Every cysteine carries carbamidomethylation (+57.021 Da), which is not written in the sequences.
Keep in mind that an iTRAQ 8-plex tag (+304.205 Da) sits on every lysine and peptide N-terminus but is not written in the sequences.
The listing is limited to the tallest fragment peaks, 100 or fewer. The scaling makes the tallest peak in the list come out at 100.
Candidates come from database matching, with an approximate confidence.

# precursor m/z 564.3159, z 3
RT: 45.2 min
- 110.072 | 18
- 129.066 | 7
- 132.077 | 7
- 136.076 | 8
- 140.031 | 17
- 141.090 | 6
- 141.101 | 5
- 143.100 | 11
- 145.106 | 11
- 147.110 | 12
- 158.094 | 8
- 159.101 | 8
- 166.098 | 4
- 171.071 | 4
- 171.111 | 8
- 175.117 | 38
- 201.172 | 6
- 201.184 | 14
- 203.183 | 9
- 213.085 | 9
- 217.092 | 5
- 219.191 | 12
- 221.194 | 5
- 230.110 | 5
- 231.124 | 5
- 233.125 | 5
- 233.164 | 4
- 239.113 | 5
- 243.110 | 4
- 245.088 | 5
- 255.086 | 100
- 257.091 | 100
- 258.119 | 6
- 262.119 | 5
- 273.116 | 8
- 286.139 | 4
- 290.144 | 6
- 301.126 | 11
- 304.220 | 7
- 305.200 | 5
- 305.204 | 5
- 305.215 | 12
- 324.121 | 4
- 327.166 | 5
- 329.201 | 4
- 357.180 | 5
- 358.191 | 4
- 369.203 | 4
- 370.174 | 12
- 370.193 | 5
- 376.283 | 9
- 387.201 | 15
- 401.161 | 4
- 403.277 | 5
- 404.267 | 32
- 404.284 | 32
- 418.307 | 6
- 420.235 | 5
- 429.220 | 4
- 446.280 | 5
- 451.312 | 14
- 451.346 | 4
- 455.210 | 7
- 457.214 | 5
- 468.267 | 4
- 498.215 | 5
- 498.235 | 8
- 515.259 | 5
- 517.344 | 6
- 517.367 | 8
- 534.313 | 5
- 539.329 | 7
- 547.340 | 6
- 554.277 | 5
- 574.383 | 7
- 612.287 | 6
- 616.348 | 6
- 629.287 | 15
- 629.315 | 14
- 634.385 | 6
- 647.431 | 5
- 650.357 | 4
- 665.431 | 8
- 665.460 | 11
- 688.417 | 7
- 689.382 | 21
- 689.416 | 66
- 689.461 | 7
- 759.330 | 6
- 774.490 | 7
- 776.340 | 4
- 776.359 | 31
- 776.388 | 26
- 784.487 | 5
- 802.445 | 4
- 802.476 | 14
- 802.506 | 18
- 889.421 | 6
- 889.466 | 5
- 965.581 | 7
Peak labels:
  175.117 y1 +R
  290.144 y2 +D
  387.201 y3 +P
  515.259 y4 +Q
  776.359 y6 +FN
  889.466 y7 +I
  404.284 b1 +V
  517.367 b2 +L
  574.383 b3 +G
  689.416 b4 +D
  802.506 b5 +L
  158.094 y1-NH3
  273.116 y2-NH3
  370.174 y3-NH3
  498.235 y4-NH3
  759.330 y6-NH3
  784.487 b5-H2O
  376.283 a1
  286.139 internal LGD
  305.215 tag ion
Best candidate: VLGDLIFNQPDR
Estimated confidence: 99%
Also possible: -
Elemental formula: C69[13C]7H123N20[15N]O22
Precursor mass error: -5.8 ppm
Cleavages seen: 10 of 11
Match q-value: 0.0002
Protein: Dephospho-CoA kinase domain containing (DCAKD, A0ABI7WYV4)
Location: 68-79
Organism: Felis catus
Measured neutral mass: 1689.926 Da
Residues the ladder does not order: F7-N8

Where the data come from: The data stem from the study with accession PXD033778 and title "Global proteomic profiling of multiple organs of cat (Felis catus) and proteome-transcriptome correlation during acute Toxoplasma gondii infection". Species of origin: Felis catus. The sample: time: 7 days post-infection. For digestion, trypsin was used. The instrument in this experiment was TripleTOF 5600.